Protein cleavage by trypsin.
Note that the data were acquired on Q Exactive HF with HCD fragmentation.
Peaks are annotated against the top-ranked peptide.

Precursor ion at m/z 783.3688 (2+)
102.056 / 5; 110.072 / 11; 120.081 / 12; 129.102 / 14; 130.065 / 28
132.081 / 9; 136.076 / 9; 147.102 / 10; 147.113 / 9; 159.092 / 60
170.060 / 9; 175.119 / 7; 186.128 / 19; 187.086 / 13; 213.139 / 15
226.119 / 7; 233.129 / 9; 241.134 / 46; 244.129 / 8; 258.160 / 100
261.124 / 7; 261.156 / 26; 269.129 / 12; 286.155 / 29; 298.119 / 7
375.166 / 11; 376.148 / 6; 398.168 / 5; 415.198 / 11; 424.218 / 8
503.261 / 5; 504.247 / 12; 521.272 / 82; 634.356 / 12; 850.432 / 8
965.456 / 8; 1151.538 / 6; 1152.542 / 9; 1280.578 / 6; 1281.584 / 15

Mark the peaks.
258.160: a2, 521.272: y4, 159.092: Imm-W, 286.155: b2, 261.156: y2, 129.102: y1-H2O, 634.356: y5, 504.247: y4-NH3, 415.198: b3, 375.166: int. PYN, 233.129: int. PY-CO, 136.076: Imm-Y, 147.113: y1, 244.129: y2-NH3, 965.456: y8, 424.218: y3, 850.432: y7, 261.124: int. PY, 1151.538: y9, 1280.578: y10, 102.056: Imm-E, 503.261: y4-H2O

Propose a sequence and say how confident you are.
WVEWDSELPYNK
How sure: 0.99

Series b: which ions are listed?
b2 and b3.

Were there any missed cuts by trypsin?
No missed sites.

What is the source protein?
Dynein regulatory complex subunit 7 (DRC7, A8JAM0), residues 551 to 562 (shared; other genes: 1).

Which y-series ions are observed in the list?
y1, y2, y3, y4, y5, y7, y8, y9 and y10.